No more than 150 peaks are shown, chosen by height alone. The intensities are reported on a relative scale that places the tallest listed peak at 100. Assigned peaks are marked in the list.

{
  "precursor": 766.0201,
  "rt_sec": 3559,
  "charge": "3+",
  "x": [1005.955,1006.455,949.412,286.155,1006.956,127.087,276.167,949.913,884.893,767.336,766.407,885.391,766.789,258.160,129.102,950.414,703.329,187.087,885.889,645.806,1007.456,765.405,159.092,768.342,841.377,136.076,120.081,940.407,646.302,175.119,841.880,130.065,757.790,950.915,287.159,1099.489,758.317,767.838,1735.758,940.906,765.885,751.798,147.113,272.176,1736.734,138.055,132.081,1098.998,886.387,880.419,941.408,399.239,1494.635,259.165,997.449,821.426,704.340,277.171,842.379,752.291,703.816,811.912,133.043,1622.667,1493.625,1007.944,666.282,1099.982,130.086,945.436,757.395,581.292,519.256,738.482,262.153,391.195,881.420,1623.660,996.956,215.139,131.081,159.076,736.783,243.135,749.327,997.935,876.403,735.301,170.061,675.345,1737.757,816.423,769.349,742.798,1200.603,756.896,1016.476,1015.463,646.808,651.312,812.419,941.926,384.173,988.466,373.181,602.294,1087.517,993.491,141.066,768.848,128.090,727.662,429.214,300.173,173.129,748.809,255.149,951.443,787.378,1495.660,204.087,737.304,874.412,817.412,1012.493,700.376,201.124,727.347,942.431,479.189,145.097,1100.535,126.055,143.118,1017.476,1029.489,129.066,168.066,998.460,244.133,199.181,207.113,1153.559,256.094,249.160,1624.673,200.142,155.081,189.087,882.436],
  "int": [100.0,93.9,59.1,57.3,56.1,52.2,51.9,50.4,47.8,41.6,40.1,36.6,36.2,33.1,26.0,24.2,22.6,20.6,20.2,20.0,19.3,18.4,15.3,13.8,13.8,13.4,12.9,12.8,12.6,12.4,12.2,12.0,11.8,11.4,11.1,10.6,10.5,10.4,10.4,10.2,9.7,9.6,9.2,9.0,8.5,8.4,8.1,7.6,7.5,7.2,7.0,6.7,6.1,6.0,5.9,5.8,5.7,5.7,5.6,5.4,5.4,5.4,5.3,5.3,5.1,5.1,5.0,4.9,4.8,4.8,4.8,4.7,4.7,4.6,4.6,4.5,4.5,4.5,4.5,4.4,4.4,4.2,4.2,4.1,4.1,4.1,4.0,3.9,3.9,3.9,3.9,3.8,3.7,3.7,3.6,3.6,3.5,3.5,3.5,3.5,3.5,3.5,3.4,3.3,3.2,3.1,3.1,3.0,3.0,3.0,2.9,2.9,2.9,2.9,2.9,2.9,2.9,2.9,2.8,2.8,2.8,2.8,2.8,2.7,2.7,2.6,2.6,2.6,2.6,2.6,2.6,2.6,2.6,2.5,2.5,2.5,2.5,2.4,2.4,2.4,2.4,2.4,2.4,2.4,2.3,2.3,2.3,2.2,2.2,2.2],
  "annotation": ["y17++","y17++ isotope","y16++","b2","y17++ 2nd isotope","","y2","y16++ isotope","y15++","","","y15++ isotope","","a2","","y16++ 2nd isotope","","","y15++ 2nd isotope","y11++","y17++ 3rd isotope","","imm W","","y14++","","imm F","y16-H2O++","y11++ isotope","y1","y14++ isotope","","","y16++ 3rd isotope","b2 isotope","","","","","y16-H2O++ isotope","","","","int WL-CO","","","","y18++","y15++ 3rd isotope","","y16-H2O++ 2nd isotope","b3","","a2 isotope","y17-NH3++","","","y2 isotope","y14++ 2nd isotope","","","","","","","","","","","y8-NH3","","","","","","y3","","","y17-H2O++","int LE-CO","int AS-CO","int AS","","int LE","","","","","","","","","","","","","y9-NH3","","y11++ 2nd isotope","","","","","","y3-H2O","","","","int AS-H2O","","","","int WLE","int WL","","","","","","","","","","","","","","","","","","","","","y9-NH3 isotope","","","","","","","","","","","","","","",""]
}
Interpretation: VWLESFEDEQAASEQRDTR (confidence 0.99)
PTMs: none
Chemical formula: C97H146N28O37
Theoretical neutral mass: 2295.0404 Da
Backbone bonds with an ion: 9 of 18
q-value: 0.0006
Source protein: Complement C1q A chain (LOC127371330, A0A8C4GNB7)
Taxon: Dicentrarchus labrax
Order taken from the database: F6-D8, E9-R16

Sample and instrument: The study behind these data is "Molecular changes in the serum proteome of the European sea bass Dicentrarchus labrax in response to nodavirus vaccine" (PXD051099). The sample was taken from Dicentrarchus labrax. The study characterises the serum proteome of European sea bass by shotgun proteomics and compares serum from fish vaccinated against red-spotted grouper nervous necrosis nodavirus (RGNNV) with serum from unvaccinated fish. The sample: material: blood serum. Protein digestion was performed with trypsin. The experiment used Orbitrap Exploris 480 as its mass spectrometer.